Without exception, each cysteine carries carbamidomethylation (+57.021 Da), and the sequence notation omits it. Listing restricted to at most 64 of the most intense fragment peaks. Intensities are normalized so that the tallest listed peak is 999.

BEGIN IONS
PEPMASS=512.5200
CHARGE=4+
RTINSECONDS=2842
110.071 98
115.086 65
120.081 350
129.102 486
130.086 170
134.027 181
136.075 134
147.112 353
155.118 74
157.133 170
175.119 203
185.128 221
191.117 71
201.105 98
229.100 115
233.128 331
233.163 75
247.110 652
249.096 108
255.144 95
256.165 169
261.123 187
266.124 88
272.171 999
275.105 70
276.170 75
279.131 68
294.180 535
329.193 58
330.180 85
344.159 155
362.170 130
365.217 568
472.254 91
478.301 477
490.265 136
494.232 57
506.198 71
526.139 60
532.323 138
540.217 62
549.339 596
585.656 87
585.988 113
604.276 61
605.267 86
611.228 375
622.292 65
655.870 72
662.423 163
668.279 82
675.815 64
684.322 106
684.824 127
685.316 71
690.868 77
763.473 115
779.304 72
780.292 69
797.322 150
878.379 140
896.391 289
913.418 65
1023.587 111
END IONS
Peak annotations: y1 = 147.11; y2 = 294.18; y3 = 365.22; y4 = 478.30; y5 = 549.34; y6 = 662.42; y7 = 763.47; y9 = 1023.59; b4 = 540.22; b5 = 668.28; b6 = 797.32; b7 = 896.39; y1-H2O = 129.10; y1-NH3 = 130.09; y2-H2O = 276.17; b6-NH3 = 780.29; b7-H2O = 878.38; b11-H2O++ = 684.32; int. LA-CO = 157.13; int. LA = 185.13; int. PY-CO = 233.13; int. ALA = 256.17; int. PY = 261.12; int. HQ = 266.12; int. PYT-H2O = 344.16; int. PYT = 362.17; int. KPYT = 490.27; int. HQEV = 494.23; immonium H = 110.07; immonium F = 120.08; immonium Y = 136.08; b11-H2O++ iso1 = 684.82
Peptide call: CLQ[+0.9840]HQEVKPYTLALAFK
Assignment confidence: leaning
Alternatives: CLQHQ[+0.9840]EVKPYTLALAFK - doubtful
The fragments leave the site open.
Protein match: 5-formyltetrahydrofolate cyclo-ligase (MTHFS, P49914); Residues: 160-176; Precursor neutral mass: 2046.051 Da

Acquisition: This sample is of Homo sapiens origin. The proteins had been digested by trypsin. Fragmentation = HCD.